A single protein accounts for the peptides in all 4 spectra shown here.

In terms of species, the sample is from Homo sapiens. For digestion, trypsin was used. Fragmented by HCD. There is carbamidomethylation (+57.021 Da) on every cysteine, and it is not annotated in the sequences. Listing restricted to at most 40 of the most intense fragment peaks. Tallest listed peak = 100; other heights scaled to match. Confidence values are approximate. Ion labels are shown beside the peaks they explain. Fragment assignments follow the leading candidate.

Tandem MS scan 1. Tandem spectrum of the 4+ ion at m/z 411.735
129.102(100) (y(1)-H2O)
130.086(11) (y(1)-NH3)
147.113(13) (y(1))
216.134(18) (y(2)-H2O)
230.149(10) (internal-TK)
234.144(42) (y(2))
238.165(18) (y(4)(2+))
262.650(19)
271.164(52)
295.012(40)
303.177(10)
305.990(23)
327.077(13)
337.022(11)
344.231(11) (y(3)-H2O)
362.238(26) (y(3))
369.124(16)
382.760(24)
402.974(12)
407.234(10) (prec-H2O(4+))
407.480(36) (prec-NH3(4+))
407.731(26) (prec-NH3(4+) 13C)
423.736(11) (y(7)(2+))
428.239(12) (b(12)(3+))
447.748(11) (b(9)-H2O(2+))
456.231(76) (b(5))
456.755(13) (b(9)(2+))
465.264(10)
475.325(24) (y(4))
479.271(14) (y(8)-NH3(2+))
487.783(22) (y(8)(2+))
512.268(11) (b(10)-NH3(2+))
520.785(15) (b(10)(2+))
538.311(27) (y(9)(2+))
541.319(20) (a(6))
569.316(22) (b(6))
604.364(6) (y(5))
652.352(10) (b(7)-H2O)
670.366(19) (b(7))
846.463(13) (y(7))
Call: GARGNLTKNQEIKSK
Probability: 0.99

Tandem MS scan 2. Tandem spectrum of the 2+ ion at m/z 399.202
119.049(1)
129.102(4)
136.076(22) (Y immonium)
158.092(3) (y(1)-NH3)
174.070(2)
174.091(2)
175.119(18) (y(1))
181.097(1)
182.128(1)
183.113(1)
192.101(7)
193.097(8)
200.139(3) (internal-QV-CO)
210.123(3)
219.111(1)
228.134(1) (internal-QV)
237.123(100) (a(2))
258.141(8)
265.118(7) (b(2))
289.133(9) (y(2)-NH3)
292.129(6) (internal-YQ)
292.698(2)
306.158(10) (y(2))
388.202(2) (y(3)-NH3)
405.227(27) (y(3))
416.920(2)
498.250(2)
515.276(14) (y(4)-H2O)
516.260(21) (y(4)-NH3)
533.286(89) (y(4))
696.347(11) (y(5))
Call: TYQVMR
Probability: 0.99

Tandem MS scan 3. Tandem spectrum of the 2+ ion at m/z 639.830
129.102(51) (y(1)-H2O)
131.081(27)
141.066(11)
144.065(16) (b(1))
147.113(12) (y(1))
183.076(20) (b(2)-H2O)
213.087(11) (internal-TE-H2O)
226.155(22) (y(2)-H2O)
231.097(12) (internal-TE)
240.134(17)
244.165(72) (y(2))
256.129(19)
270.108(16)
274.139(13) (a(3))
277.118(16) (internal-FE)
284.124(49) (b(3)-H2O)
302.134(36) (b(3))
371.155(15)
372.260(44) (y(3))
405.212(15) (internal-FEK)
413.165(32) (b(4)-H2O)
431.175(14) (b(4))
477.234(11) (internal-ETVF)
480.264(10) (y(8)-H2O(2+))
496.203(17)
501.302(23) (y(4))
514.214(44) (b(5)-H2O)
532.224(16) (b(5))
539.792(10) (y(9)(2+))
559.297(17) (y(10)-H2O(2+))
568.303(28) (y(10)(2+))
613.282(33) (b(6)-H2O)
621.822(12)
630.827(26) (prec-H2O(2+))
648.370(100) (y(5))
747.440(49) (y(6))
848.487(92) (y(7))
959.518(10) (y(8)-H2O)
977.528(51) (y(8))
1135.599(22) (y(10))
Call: [Acetyl]-TGTETVFEKPK
Probability: 0.99

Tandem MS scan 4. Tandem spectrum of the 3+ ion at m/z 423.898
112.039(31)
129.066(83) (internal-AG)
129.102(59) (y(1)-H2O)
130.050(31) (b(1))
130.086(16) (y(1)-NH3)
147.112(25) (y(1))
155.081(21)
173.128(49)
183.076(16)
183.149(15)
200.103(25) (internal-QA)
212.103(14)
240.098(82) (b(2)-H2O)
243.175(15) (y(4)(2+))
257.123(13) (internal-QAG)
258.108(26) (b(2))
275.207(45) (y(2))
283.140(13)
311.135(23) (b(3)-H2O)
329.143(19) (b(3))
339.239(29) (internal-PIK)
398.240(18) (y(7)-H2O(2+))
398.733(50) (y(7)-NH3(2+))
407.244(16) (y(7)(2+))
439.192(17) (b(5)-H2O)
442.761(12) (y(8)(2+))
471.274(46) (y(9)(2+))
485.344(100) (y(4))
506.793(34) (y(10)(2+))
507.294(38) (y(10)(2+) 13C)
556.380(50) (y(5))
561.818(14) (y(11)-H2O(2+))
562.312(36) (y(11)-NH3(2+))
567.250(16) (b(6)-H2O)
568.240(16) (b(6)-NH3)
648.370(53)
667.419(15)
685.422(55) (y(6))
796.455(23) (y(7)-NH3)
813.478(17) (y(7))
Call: [Acetyl]-SQAGAQEAPIKK
Probability: 0.99

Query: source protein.
Musculoskeletal embryonic nuclear protein 1 (MUSTN1, Q8IVN3).

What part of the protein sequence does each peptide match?
SQAGAQEAPIKK (2-13), GARGNLTKNQEIKSK (25-39), TYQVMR (40-45), TGTETVFEKPK (63-73).

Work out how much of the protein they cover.
54% (44 of 82 residues).